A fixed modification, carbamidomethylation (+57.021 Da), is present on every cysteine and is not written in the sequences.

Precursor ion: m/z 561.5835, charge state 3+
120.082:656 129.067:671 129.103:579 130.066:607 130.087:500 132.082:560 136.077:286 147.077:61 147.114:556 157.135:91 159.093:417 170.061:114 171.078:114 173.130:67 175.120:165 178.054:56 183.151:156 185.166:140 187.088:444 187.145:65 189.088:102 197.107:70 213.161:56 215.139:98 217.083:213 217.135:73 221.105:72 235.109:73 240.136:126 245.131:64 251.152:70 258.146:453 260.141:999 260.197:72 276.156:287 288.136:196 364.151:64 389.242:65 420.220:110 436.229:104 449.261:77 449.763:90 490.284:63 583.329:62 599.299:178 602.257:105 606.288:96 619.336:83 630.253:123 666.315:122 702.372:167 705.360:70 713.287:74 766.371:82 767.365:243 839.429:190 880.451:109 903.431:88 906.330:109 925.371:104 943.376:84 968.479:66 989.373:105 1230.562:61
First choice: TWTDFEHM(+15.99)ETIEK
Estimated confidence: near certain
Close rivals: none found
Modifications: oxidation on M8 | Formula: C74H107N17O26S | Mass error: -0.4 ppm | Share of listed intensity explained: 48% | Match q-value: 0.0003 | Protein match: Zinc finger CCCH-type antiviral protein 1 (ZC3HAV1, Q7Z2W4) | Residues: 545-557 | Protein's organism: Homo sapiens | Observed mass: 1681.729 Da
Matched peaks:
120.082 656 imm F
129.067 671 n/a
129.103 579 y1-H2O
130.066 607 n/a
130.087 500 y1-NH3
132.082 560 n/a
136.077 286 n/a
147.077 61 n/a
147.114 556 y1
157.135 91 n/a
159.093 417 imm W
170.061 114 n/a
171.078 114 n/a
173.130 67 n/a
175.120 165 n/a
178.054 56 n/a
183.151 156 n/a
185.166 140 n/a
187.088 444 n/a
187.145 65 internal TI-CO
189.088 102 internal TD-CO
197.107 70 n/a
213.161 56 n/a
215.139 98 internal TI
217.083 213 internal TD
217.135 73 n/a
221.105 72 n/a
235.109 73 n/a
240.136 126 n/a
245.131 64 n/a
251.152 70 n/a
258.146 453 y2-H2O
260.141 999 a2
260.197 72 n/a
276.156 287 y2
288.136 196 b2
364.151 64 internal TDF
389.242 65 y3
420.220 110 n/a
436.229 104 n/a
449.261 77 n/a
449.763 90 n/a
490.284 63 n/a
583.329 62 n/a
599.299 178 n/a
602.257 105 n/a
606.288 96 n/a
619.336 83 y5
630.253 123 n/a
666.315 122 n/a
702.372 167 y6-CH4SO
705.360 70 n/a
713.287 74 n/a
766.371 82 y6
767.365 243 n/a
839.429 190 y7-CH4SO
880.451 109 n/a
903.431 88 y7
906.330 109 n/a
925.371 104 n/a
943.376 84 n/a
968.479 66 y8-CH4SO
989.373 105 n/a
1230.562 61 n/a

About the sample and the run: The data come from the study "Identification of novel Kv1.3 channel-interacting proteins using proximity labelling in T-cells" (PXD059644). Origin (species): Homo sapiens. Experimental condition: strain: Jurkat clone E6-1; material: cells; medium: RPMI-1640 with 10% FBS. Digestion: trypsin. Instrument of acquisition: Q Exactive. The software merged each recognised isotope cluster into one peak at charge 1.